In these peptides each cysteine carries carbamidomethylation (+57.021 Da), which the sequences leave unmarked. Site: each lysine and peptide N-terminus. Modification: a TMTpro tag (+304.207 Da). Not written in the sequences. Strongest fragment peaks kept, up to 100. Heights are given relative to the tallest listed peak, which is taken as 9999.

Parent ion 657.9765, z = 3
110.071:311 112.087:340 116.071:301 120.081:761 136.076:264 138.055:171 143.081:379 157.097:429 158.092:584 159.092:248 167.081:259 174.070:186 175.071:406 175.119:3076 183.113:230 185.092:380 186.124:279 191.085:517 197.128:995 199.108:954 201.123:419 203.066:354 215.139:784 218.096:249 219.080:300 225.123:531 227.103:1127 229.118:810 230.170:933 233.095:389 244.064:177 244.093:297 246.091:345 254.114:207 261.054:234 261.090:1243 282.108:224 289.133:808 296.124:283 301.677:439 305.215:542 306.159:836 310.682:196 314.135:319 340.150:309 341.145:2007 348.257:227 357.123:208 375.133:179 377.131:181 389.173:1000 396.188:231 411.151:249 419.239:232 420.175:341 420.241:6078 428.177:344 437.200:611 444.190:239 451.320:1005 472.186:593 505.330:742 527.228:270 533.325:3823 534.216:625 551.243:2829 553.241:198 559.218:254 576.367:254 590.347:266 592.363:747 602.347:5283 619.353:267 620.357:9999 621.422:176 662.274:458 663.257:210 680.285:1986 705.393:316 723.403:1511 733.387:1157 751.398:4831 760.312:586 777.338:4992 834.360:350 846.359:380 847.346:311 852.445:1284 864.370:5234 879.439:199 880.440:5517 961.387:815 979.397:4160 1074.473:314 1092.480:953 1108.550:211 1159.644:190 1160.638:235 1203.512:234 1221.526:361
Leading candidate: DISMEIDSPENMMR (confidence 99%)
Monoisotopic mass: 1970.9072 Da | Bonds covered: 13 of 13 | Protein match: Coiled-coil domain-containing protein 6 (CCDC6, Q16204) | Location: 247-260 | Precursor neutral mass: 1970.908 Da | Order not shown by the fragments: none
Peak annotations:
- 112.087: imm. R-NH3
- 157.097: SP-CO internal
- 158.092: y1-NH3
- 167.081: SP-H2O internal
- 175.071: DS-CO internal
- 175.119: y1
- 183.113: IS-H2O internal
- 185.092: SP internal
- 191.085: SM-CO internal
- 199.108: PE-CO internal
- 201.123: IS internal
- 203.066: DS internal
- 218.096: NM-CO internal
- 219.080: SM internal
- 227.103: PE internal
- 229.118: ID internal
- 233.095: ME-CO internal
- 244.093: EN internal
- 246.091: NM internal
- 261.090: ME internal
- 289.133: y2-NH3
- 296.124: SPE-H2O internal
- 305.215: cleaved tag
- 306.159: y2
- 314.135: SPE internal
- 341.145: PEN internal
- 357.123: ENM-H2O internal
- 375.133: ENM internal
- 377.131: NMM internal
- 389.173: y6^2
- 420.175: y3-NH3
- 420.241: b1
- 428.177: SPEN internal
- 437.200: y3
- 472.186: PENM internal
- 505.330: a2
- 533.325: b2
- 534.216: y4-NH3
- 551.243: y4
- 592.363: a3
- 602.347: b3-H2O
- 620.357: b3
- 662.274: y5-H2O
- 663.257: y5-NH3
- 680.285: y5
- 723.403: a4
- 733.387: b4-H2O
- 751.398: b4
- 760.312: y6-NH3
- 777.338: y6
- 846.359: y7-H2O
- 847.346: y7-NH3
- 852.445: a5
- 864.370: y7
- 880.440: b5
- 961.387: y8-H2O
- 979.397: y8
- 1074.473: y9-H2O
- 1092.480: y9
- 1108.550: b7
- 1203.512: y10-H2O
- 1221.526: y10

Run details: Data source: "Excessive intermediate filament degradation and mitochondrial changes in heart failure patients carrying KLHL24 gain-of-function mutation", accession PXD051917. In terms of species, the sample is from Homo sapiens. Protease for the digest: trypsin. Fragment spectra were generated by HCD and measured on Orbitrap Exploris 480.